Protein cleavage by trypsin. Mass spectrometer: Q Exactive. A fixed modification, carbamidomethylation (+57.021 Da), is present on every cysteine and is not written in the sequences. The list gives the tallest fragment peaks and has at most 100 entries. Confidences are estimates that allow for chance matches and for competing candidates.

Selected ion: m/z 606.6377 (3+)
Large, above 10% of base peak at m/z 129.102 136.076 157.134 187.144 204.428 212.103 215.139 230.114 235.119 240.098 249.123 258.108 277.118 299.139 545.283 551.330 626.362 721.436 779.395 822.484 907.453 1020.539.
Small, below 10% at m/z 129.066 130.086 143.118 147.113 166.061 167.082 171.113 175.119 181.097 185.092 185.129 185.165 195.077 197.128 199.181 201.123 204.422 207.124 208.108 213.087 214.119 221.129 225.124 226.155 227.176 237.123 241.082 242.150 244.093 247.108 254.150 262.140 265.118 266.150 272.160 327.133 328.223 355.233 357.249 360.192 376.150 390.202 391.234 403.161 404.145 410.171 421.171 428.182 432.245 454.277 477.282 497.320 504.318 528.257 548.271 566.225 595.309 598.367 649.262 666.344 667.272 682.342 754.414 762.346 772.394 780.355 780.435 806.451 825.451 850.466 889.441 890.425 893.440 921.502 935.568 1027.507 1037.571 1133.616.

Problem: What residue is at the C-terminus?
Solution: R (arginine).

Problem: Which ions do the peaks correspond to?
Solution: 175.119: y1 +R, 545.283: y4 +PSW, 682.342: y5 +H, 779.395: y6 +P, 390.202: y6^2, 907.453: y7 +Q, 1020.539: y8 +I, 1133.616: y9 +L, 258.108: b2 +QE, 421.171: b3 +Y, 528.257: y4-NH3, 889.441: y7-H2O, 890.425: y7-NH3, 772.394: y12-NH3^2, 240.098: b2-H2O, 241.082: b2-NH3, 403.161: b3-H2O, 404.145: b3-NH3, 566.225: b4-H2O, 667.272: b5-H2O, 780.355: b6-H2O, 893.440: b7-H2O, 230.114: a2, 328.223: TLI internal, 355.233: LIQ internal, 410.171: YYT-H2O internal, 428.182: YYT internal, 136.076: Y immonium

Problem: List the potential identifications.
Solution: QEYYTLIQPHPSWR 99%

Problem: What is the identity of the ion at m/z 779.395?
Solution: At m/z 779.395 the ion is y6, which denotes the last 6 residues (PHPSWR), charge 1+.

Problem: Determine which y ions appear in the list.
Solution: y1, y4, y5, y6, y7, y8 and y9.